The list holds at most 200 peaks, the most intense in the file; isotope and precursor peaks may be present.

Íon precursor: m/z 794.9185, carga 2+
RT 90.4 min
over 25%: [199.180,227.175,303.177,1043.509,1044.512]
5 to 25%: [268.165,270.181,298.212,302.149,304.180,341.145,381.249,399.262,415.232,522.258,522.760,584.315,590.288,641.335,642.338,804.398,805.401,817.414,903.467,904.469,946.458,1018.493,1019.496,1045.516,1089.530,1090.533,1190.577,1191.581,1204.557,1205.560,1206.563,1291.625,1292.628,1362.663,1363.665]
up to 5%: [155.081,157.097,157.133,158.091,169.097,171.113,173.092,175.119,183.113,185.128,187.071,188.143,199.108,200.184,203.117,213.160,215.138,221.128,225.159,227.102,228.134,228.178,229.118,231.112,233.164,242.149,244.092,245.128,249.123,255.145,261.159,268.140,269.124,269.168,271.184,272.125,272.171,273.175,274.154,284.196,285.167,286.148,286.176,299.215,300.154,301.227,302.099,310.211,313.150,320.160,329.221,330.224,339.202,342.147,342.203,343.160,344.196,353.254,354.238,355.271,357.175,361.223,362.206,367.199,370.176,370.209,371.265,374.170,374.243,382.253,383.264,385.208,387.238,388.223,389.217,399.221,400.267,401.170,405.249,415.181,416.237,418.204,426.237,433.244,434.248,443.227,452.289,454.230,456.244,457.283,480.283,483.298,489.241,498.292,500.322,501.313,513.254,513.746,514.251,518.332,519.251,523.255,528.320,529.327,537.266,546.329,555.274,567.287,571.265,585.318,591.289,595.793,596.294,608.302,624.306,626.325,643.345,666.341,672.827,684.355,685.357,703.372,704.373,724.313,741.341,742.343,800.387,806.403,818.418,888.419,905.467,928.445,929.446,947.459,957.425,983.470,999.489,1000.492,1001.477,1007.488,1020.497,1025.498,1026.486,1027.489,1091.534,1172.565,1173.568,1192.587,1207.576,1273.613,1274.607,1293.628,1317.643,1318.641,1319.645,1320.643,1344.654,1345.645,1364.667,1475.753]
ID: IIATFPENLTADQR [0.99]
Formula: C70H113N19O23
Theoretical neutral mass: 1587.8257 Da
Intensity explained: 69%
Cleavages seen: 13 of 13
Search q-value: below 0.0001
Protein's organism: Ruegeria pomeroyi
Observed mass: 1587.822 Da
Residues whose order the peaks leave open: none
Peak assignments: AT-H2O internal (155.081); IA-CO internal (157.133); y1-NH3 (158.091); AT internal (173.092); y1 (175.119); IA internal (185.128); AD internal (187.071); PE-CO internal (199.108); a2 (199.180); a2 isotope (200.184); LT internal (215.138); TF-CO internal (221.128); PE internal (227.102); b2 (227.175); NL internal (228.134); b2 isotope (228.178); TF-H2O internal (231.112); EN internal (244.092); FP internal (245.128); TF internal (249.123); IAT-H2O internal (268.165); IAT-H2O internal isotope (269.168); y2-H2O (285.167); y2-NH3 (286.148); IAT internal (286.176); b3 (298.212); b3 isotope (299.215); ATF-H2O internal (302.149); y2 (303.177); y2 isotope (304.180); ATF internal (320.160); PEN internal (341.145); PEN internal isotope (342.147); ENL internal (357.175); a4 (371.265); FPE internal (374.170); b4-H2O (381.249); b4-H2O isotope (382.253); b4 (399.262); b4 isotope (400.267); y3 (418.204); IATF internal (433.244); IATF internal isotope (434.248); PENL internal (454.230); y4 (489.241); y9-H2O++ (513.254); y9-NH3++ (513.746); y9-NH3++ isotope (514.251); a5 (518.332); y9++ (522.258); y9++ isotope (522.760); b5-H2O (528.320); b5-H2O isotope (529.327); b5 (546.329); PENLT internal (555.274); y5 (590.288); y5 isotope (591.289); y10++ (595.793); y10++ isotope (596.294); y12-H2O++ (672.827); y6 (703.372); y6 isotope (704.373); y7-NH3 (800.387); y7 (817.414); y7 isotope (818.418); y8-H2O (928.445); y8-H2O isotope (929.446); y8 (946.458); y8 isotope (947.459); y9-H2O (1025.498); y9-NH3 (1026.486); y9-NH3 isotope (1027.489); y9 (1043.509); y9 isotope (1044.512); y9 2nd isotope (1045.516); y10-H2O (1172.565); y10 (1190.577); y10 isotope (1191.581); y10 2nd isotope (1192.587); y11-H2O (1273.613); y11-NH3 (1274.607); y11 (1291.625); y11 isotope (1292.628); y11 2nd isotope (1293.628); y12-H2O (1344.654); y12 (1362.663); y12 isotope (1363.665); y12 2nd isotope (1364.667); y13 (1475.753)

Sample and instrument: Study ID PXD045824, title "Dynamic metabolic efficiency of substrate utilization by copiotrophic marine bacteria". The study covers Alteromonas macleodii and Ruegeria pomeroyi DSS-3. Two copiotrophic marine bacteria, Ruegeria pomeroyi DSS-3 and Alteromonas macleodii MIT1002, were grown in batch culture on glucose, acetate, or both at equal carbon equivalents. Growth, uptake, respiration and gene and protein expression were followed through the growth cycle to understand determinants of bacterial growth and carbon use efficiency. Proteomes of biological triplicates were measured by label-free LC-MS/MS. Experimental condition: strain: DSS-3; material: cells; medium: acetate. Digested with trypsin. Note that the instrument was Orbitrap Fusion.